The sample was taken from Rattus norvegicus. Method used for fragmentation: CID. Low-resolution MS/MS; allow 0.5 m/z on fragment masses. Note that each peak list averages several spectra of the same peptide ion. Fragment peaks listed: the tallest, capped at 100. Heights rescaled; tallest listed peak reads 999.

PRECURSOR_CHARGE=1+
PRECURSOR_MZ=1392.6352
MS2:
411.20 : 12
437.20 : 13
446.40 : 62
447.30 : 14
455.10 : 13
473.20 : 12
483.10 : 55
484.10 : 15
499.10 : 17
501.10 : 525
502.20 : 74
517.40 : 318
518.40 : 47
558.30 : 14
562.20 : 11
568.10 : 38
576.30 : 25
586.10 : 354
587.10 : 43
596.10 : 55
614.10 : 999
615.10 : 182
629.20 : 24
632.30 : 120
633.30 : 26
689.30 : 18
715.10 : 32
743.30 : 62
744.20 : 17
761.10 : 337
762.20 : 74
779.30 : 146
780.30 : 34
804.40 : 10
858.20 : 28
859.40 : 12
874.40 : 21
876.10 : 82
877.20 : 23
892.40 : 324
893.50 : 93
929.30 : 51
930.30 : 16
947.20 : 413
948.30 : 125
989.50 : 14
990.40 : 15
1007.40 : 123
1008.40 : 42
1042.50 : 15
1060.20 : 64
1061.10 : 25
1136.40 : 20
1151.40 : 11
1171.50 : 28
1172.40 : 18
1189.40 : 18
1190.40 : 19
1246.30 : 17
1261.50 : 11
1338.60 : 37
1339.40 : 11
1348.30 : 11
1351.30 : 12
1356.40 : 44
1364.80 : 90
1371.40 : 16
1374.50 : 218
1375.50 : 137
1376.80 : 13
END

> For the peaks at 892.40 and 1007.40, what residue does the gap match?
Peak-to-peak difference 115.00; matches aspartate (D), residue mass 115.03.

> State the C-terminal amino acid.
Lysine [K].

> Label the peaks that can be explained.
517.40: y_5
632.30: y_6
779.30: y_7
892.40: y_8
1007.40: y_9
501.10: b_4
614.10: b_5
761.10: b_6
876.10: b_7
947.20: b_8
743.30: b_6-H2O
858.20: b_7-H2O
929.30: b_8-H2O
1171.50: b_10-H2O
586.10: a_5
1374.50: p-H2O
502.20: b_4+i
518.40: y_5+i
615.10: b_5+i
633.30: y_6+i
744.20: b_6-H2O+i
762.20: b_6+i
780.30: y_7+i
877.20: b_7+i
893.50: y_8+i
930.30: b_8-H2O+i
948.30: b_8+i
1008.40: y_9+i
1172.40: b_10-H2O+i

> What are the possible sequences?
C[Pyro-carbamidomethyl]LEDIFDALEGK
Certainty: 0.99

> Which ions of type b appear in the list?
b4, b5, b6, b7 and b8.

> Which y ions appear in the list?
y5, y6, y7, y8 and y9.

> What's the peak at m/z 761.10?
The ion b_6 accounts for m/z 761.10: the first 6 residues (CLEDIF), charge 1+.